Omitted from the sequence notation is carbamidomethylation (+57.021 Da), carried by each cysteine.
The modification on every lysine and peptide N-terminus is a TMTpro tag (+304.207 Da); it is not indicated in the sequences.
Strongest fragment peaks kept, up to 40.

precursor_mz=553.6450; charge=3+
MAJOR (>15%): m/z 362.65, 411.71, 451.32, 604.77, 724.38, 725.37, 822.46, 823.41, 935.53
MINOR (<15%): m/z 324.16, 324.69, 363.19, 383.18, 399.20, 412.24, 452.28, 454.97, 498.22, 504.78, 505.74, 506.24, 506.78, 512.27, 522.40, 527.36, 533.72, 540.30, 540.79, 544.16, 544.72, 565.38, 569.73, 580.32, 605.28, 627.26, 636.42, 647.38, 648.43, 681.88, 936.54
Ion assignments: 399.20: y3, 498.22: y4, 627.26: y5, 724.38: y6, 362.65: y6^2+, 512.27: y9^2+, 604.77: y11^2+, 565.38: b2, 636.42: b3, 383.18: b4^2+, 822.46: b5, 411.71: b5^2+, 935.53: b6, 725.37: y6 isotope, 823.41: b5 isotope, 936.54: b6 isotope
Matches:
* FIAEGLPEVSHR | 0.99
Elemental formula: C69[13C]7H120N18[15N]2O21
Calculated monoisotopic mass: 1657.9112 Da
Precursor error: +1.2 ppm
Intensity explained: 66%
Cleavages seen: 9 of 11
Taxon: Streptomyces formicae
Order taken from the database: S10-R12

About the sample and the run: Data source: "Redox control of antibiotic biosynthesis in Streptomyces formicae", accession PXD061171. organism=Streptomyces formicae. Sample conditions: material: whole-cell biomass; medium: SFM agar; time: 5 days growth. Digestion was done with trypsin. Run on Orbitrap Eclipse, fragmented with CID. Fragments were measured at unit resolution, so match them within 0.5 m/z.